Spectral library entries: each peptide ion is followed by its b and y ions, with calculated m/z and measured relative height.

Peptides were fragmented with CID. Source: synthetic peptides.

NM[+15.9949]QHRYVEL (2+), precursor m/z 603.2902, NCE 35
261.145 3 y2
262.086 4 b2
264.105 1 b4(2+)
342.156 3 b5(2+)
360.213 1 y3
390.144 2 b3
408.722 1 y6(2+)
423.687 24 b6(2+)
473.222 44 b7(2+)
527.203 5 b4
537.743 100 b8(2+)
546.269 4 y8(2+)
679.377 12 y5
683.304 7 b5
816.436 11 y6
846.368 4 b6
944.495 9 y7
945.436 14 b7
1074.479 1 b8
1091.530 1 y8

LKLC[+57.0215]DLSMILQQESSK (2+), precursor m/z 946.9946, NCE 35
321.177 9 y3
355.270 6 b3
450.219 8 y4
481.246 2 b8(2+)
515.301 6 b4
532.276 1 y9(2+)
578.278 20 y5
594.330 2 b10(2+)
630.328 32 b5
632.334 3 y11(2+)
658.359 8 b11(2+)
706.337 36 y6
722.389 2 b12(2+)
743.412 33 b6
769.863 3 y13(2+)
786.910 5 b13(2+)
819.421 96 y7
826.405 10 y14(2+)
830.426 27 b14(2+)
830.444 27 b7
873.942 5 b15(2+)
890.453 31 y15(2+)
932.505 59 y8
961.485 25 b8
1063.545 54 y9
1074.569 73 b9
1150.577 100 y10
1187.653 48 b10
1263.661 73 y11
1315.711 33 b11
1378.688 37 y12
1443.770 12 b12
1538.719 46 y13
1572.812 24 b13
1651.803 58 y14
1659.844 6 b14
1746.876 5 b15

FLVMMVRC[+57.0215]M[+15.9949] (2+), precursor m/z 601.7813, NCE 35
261.160 64 b2
291.130 1 y4(2+)
326.084 22 y2
356.651 3 y5(2+)
360.228 39 b3
422.171 3 y6(2+)
439.243 1 b7(2+)
471.705 41 y7(2+)
482.185 73 y3
491.269 22 b4
519.258 5 b8(2+)
528.247 3 y8(2+)
581.253 71 y4
622.309 27 b5
712.294 78 y5
721.378 33 b6
843.334 100 y6
877.479 42 b7
942.403 73 y7
1037.509 14 b8
1055.487 2 y8

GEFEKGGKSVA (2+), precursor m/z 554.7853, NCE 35
187.071 21 b2
189.123 8 y2
276.155 10 y3
323.698 12 y7(2+)
334.140 21 b3
353.164 2 b7(2+)
388.219 6 y8(2+)
404.250 4 y4
417.211 30 b8(2+)
460.727 26 b9(2+)
461.753 100 y9(2+)
463.182 34 b4
510.261 54 b10(2+)
518.293 57 y6
526.275 9 y10(2+)
591.277 9 b5
646.388 32 y7
648.299 4 b6
705.320 18 b7
775.431 7 y8
833.415 78 b8
920.447 5 b9
922.499 6 y9

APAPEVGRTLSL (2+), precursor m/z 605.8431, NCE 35
169.097 1 b2
219.134 5 y2
240.134 12 b3
332.218 1 y3
337.187 1 b4
373.232 1 y7(2+)
389.714 1 b8(2+)
433.266 1 y4
440.238 1 b9(2+)
466.230 4 b5
486.280 100 y9(2+)
496.780 12 b10(2+)
521.798 33 y10(2+)
540.296 16 b11(2+)
565.298 6 b6
570.325 16 y11(2+)
589.367 2 y5
622.320 1 b7
646.388 23 y6
745.457 18 y7
778.421 2 b8
874.499 8 y8
879.468 2 b9
971.552 60 y9
992.552 8 b10
1042.589 17 y10
1079.584 1 b11
1139.642 1 y11

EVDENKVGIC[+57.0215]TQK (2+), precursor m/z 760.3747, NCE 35
229.118 1 b2
275.171 2 y2
344.145 1 b3
358.167 1 b6(2+)
376.219 7 y3
403.215 1 y7(2+)
407.701 1 b7(2+)
436.211 1 b8(2+)
467.263 1 y8(2+)
473.188 3 b4
524.284 8 y9(2+)
536.250 33 y4
572.769 1 b10(2+)
587.231 4 b5
588.806 21 y10(2+)
623.293 2 b11(2+)
646.319 20 y11(2+)
649.334 8 y5
687.322 3 b12(2+)
695.853 19 y12(2+)
706.355 100 y6
715.326 8 b6
805.424 53 y7
814.394 21 b7
871.416 3 b8
933.519 16 y8
984.500 12 b9
1047.562 18 y9
1144.530 3 b10
1176.604 4 y10
1245.578 3 b11
1291.631 7 y11
1373.637 5 b12
1390.699 1 y12

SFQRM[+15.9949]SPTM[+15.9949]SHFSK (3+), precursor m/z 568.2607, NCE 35
191.110 1 y3(2+)
234.145 6 y2
235.108 16 b2
260.137 2 b4(2+)
303.156 2 y5(2+)
363.166 5 b3
377.171 14 b6(2+)
381.213 12 y3
427.197 2 y7(2+)
475.724 24 y8(2+)
476.221 23 b8(2+)
518.272 21 y4
519.240 30 y9(2+)
519.267 30 b4
592.757 2 y10(2+)
593.255 4 b10(2+)
605.304 17 y5
661.784 24 b11(2+)
666.303 6 b5
670.808 27 y11(2+)
734.837 100 y12(2+)
735.319 100 b12(2+)
752.340 19 y6
753.335 27 b6
778.835 28 b13(2+)
850.388 2 b7
853.387 9 y7
950.440 12 y8
951.435 9 b8
1037.472 2 y9
1098.471 1 b9
1184.507 1 y10
1185.503 1 b10

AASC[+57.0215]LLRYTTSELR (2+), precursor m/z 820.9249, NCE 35
230.114 1 b3
288.203 49 y2
390.144 1 b4
417.246 1 y3
435.222 1 y7(2+)
468.242 2 b8(2+)
503.228 4 b5
504.278 5 y4
513.272 2 y8(2+)
569.290 1 b10(2+)
569.814 3 y9(2+)
605.325 12 y5
612.806 3 b11(2+)
616.312 7 b6
626.356 4 y10(2+)
677.327 2 b12(2+)
706.372 29 y11(2+)
706.373 29 y6
733.869 2 b13(2+)
749.888 5 y12(2+)
772.413 19 b7
785.406 9 y13(2+)
869.436 33 y7
935.477 8 b8
1025.537 1 y8
1036.524 10 b9
1137.572 11 b10
1138.621 6 y9
1224.604 8 b11
1353.647 100 b12
1411.736 1 y11
1466.731 18 b13
1498.768 1 y12

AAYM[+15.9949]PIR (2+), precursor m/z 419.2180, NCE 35
143.081 4 b2
175.119 4 y1
266.649 1 y4(2+)
288.203 1 y2
306.145 7 b3
348.181 100 y5(2+)
383.699 10 y6(2+)
385.256 34 y3
453.180 17 b4
532.291 18 y4
550.233 1 b5
663.317 5 b6
695.354 25 y5
766.392 1 y6

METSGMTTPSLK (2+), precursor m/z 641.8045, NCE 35
260.197 2 y2
261.090 31 b2
347.229 2 y3
362.138 14 b3
389.212 1 y7(2+)
417.723 1 y8(2+)
444.282 64 y4
449.170 7 b4
461.239 2 y9(2+)
506.192 7 b5
511.763 20 y10(2+)
545.329 27 y5
576.284 3 y11(2+)
646.377 3 y6
738.280 9 b7
777.417 21 y7
834.439 39 y8
839.327 17 b8
921.471 38 y9
936.380 1 b9
1022.519 100 y10
1023.412 47 b10
1136.496 5 b11
1151.561 6 y11

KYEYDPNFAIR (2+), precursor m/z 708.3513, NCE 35
288.203 1 y2
292.166 4 b2
350.153 1 b5(2+)
359.206 3 y6(2+)
359.240 3 y3
398.679 1 b6(2+)
421.208 4 b3
498.251 1 y8(2+)
506.309 2 y4
529.235 1 b8(2+)
562.772 1 y9(2+)
564.753 1 b9(2+)
584.271 4 b4
620.352 1 y5
621.295 1 b10(2+)
644.304 3 y10(2+)
699.298 53 b5
717.404 100 y6
796.351 1 b6
832.431 16 y7
910.394 1 b7
995.495 24 y8
1057.463 1 b8
1124.537 29 y9
1128.500 1 b9
1241.584 3 b10
1287.600 28 y10